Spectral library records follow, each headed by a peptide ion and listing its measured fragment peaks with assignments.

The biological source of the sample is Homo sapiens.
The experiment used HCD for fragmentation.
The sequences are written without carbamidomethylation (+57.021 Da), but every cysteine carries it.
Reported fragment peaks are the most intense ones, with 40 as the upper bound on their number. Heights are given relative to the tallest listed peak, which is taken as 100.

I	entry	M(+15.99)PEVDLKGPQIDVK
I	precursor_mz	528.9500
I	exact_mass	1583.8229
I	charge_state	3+
120.081;19
129.102;81 [y1-H2O]
130.086;21 [y1-NH3]
136.076;11
147.113;46 [y1]
157.134;10
181.097;14 [b2-CH4SO]
185.165;12
200.103;13
228.170;8 [y2-H2O]
245.096;12 [b2]
246.181;100 [y2]
336.155;9
374.138;7 [b3]
442.764;9 [y8 2+]
450.915;7
452.225;10
479.938;9 [y13 3+]
483.266;8
499.307;22 [y9 2+]
507.616;40 [precursor-CH4SO 3+]
511.249;8
523.279;12
524.232;12 [b5-CH4SO]
556.821;11 [y10 2+]
577.292;8
588.234;11 [b5]
606.354;9 [y11 2+]
638.327;26
661.325;9 [b12-H2O 2+]
670.331;20 [b12 2+]
670.843;14
671.361;8
675.866;9
699.400;10 [y6]
702.913;11
719.401;20 [y13 2+]
752.428;7
756.424;37 [y7]
857.507;12
Estimated confidence: confident

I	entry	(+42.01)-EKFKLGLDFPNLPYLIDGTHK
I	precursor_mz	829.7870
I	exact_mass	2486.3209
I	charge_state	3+
110.072;7 [Imm-H]
120.082;36 [Imm-F]
129.103;16 [y1-H2O]
136.077;6 [Imm-Y]
184.109;7 [y3-H2O 2+]
212.104;50 [internal PN]
233.130;19 [internal PY-CO]
249.125;17
261.125;19 [internal PY]
277.120;15
280.167;6
284.173;9 [y2]
325.189;15 [internal PNL]
334.141;13
374.208;10 [internal LPY]
419.232;7 [a3]
424.231;6 [y4-H2O]
442.243;25 [y4]
522.282;19 [y9 2+]
557.269;18 [y5]
602.321;5 [internal PYLID]
670.355;19 [y6]
674.391;12
688.405;8 [b5]
723.401;5
783.440;24 [y7]
831.412;5
844.497;6
897.449;6
915.460;6
946.504;20 [y8]
973.538;23 [b8]
1025.545;11 [y9-H2O]
1043.558;100 [y9]
1055.596;6
1120.611;34 [b9]
1156.637;5 [y10]
1270.686;5 [y11]
1331.709;11 [b11]
1444.789;7 [b12]
Estimated confidence: confident